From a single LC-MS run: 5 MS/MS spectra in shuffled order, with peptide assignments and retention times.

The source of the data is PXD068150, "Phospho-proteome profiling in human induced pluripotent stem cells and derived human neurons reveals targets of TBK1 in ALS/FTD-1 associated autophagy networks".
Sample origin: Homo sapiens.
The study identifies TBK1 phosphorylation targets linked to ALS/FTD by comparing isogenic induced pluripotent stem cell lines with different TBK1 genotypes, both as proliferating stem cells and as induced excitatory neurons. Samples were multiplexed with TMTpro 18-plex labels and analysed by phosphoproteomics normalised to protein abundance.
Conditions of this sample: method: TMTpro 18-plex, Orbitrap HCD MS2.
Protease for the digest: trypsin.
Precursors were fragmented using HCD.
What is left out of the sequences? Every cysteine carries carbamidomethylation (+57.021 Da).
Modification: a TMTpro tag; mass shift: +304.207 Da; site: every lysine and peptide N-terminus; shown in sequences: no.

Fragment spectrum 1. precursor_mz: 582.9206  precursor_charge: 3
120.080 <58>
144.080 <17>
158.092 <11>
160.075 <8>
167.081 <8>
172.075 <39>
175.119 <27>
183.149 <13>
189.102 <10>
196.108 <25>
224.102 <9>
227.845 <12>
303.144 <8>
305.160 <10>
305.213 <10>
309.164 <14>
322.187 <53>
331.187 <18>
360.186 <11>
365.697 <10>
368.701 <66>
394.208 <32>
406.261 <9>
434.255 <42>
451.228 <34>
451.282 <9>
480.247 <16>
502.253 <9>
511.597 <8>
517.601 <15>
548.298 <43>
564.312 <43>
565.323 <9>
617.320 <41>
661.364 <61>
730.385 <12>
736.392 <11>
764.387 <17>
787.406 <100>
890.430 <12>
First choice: ENS(+79.97)FGS(+79.97)PLEFR, probability 99%
Interpreted peaks: 120.080: immonium F, 158.092: y1-NH3, 175.119: y1, 305.160: y2-NH3, 305.213: whole tag, 322.187: y2, 331.187: y5++, 365.697: y6-H3PO4++, 394.208: y7-H3PO4++, 406.261: a1, 434.255: b1, 451.228: y3, 548.298: b2, 564.312: y4, 617.320: b3-H3PO4, 661.364: y5, 730.385: y6-H3PO4, 764.387: b4-H3PO4, 787.406: y7-H3PO4
RT (min): 197.4

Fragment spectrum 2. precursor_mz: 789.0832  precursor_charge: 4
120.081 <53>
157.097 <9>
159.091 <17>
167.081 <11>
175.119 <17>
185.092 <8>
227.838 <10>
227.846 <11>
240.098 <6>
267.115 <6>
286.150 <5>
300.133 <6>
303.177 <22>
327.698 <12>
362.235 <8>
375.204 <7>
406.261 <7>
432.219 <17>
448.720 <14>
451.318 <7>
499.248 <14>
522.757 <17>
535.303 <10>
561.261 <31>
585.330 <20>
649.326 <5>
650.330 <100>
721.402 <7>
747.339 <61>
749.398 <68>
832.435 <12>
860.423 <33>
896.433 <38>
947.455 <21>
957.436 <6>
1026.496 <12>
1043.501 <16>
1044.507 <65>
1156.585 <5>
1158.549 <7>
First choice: TEDVM(+15.99)FIS(+79.97)DNES(+79.97)FNPSLWEEQR, probability 99%
Interpreted peaks: 120.081: immonium F, 157.097: internal PS-CO, 159.091: immonium W, 167.081: internal PS-H2O, 175.119: y1, 185.092: internal PS, 286.150: y2-NH3, 303.177: y2, 406.261: b1, 432.219: y3, 522.757: y8++, 535.303: b2, 561.261: y4, 650.330: b3, 721.402: a4, 747.339: y5, 749.398: b4, 832.435: b5-CH4SO, 860.423: y6, 896.433: b5, 947.455: y7, 1026.496: y8-H2O, 1043.501: b6, 1044.507: y8, 1156.585: b7, 1158.549: y9
RT (min): 218.3

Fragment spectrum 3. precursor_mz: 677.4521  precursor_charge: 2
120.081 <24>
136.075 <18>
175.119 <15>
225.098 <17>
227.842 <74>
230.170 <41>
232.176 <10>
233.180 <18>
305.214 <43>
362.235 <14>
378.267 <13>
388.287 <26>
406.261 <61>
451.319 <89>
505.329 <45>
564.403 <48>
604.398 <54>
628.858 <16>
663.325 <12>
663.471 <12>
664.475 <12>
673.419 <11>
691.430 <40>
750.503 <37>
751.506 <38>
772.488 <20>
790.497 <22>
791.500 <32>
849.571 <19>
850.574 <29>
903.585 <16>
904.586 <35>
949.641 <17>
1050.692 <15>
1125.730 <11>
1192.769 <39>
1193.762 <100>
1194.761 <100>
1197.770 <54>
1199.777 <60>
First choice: TVVSVLK, probability 99%
Interpreted peaks: 305.214: whole tag, 378.267: a1, 406.261: b1, 451.319: y1, 505.329: b2, 564.403: y2, 604.398: b3, 663.471: y3, 673.419: b4-H2O, 691.430: b4, 750.503: y4, 772.488: b5-H2O, 790.497: b5, 849.571: y5, 903.585: b6
RT (min): 143.4

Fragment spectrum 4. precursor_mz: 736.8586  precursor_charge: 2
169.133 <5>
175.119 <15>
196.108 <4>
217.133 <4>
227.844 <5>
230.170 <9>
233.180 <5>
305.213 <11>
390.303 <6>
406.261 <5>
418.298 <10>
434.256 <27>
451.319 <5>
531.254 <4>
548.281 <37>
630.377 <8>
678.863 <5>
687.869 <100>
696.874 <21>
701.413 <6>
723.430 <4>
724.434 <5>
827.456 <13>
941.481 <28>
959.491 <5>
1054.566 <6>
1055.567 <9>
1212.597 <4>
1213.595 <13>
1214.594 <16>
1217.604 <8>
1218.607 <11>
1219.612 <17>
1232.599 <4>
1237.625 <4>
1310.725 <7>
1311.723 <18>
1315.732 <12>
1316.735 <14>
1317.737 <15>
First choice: EPVAGS(+79.97)PFER, probability 99%
Interpreted peaks: 175.119: y1, 305.213: whole tag, 406.261: a1, 434.256: b1, 531.254: y4-NH3, 548.281: y4, 630.377: b3, 687.869: parent-H3PO4++, 701.413: b4, 827.456: b6-H3PO4, 941.481: y9-H3PO4
RT (min): 131.9

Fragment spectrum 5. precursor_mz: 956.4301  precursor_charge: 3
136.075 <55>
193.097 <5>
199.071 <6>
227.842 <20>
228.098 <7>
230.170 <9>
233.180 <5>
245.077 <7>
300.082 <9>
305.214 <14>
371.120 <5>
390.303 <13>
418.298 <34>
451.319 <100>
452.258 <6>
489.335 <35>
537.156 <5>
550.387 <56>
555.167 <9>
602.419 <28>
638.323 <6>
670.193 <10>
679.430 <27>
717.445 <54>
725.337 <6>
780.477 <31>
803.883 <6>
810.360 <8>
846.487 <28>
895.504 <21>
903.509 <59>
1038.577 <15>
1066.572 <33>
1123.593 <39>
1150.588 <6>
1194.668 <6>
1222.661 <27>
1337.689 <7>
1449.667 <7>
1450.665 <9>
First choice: LALDEGYGVDS(+79.97)DGS(+79.97)EDTEVK, probability 99%
Interpreted peaks: 136.075: immonium Y, 245.077: internal DE, 305.214: whole tag, 390.303: a1, 418.298: b1, 451.319: y1, 489.335: b2, 550.387: y2, 602.419: b3, 679.430: y3, 717.445: b4, 780.477: y4, 846.487: b5, 895.504: y5, 903.509: b6, 1038.577: a7, 1066.572: b7, 1123.593: b8, 1150.588: y8-H3PO4, 1194.668: a9, 1222.661: b9, 1337.689: b10
RT (min): 207.7